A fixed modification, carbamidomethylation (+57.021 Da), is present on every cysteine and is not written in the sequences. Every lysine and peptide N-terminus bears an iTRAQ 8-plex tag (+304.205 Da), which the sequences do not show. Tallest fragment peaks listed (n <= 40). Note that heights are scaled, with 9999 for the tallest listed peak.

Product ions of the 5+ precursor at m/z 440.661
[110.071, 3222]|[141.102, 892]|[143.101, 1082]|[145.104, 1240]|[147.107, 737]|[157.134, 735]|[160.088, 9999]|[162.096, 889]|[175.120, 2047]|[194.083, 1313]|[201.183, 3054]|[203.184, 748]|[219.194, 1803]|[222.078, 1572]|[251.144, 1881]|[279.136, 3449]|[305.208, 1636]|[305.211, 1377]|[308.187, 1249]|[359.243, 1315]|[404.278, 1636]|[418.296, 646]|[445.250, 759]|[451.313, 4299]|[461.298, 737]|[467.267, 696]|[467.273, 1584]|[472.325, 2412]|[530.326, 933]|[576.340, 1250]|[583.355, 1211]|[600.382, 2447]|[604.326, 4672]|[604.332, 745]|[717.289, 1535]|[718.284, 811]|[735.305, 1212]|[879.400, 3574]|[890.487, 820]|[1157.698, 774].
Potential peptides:
  VGSLDNVGHLPAGGAVK, strong
PTMs: only the fixed ones; Molecular formula: C83[13C]14H163N27[15N]2O28; Monoisotopic mass: 2198.2633 Da; Intensity explained: 18%; Backbone bonds with an ion: 4 of 16; Stretches of unproven order: S3-N6, V7-V16
Matched peaks:
y1	451.313
b1	404.278
b2	461.298
b6	890.487
b3-18	530.326
immonium H	110.071
tag ion	305.211

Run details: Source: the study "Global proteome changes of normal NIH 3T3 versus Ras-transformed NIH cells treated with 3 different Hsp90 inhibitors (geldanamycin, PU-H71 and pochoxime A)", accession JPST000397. The sample was sourced from Mus musculus. Sample details: material: cultured fibroblast cells; time: 24 h treatment; medium: DMEM with 10% fetal bovine serum; mixed in run: normal NIH-3T3 and Ras-transformed NIH-3T3 cells treated with vehicle (DMSO), geldanamycin, PU-H71 or pochoxime A. Peptides were generated by digestion with trypsin. The measurements were made on TripleTOF 5600.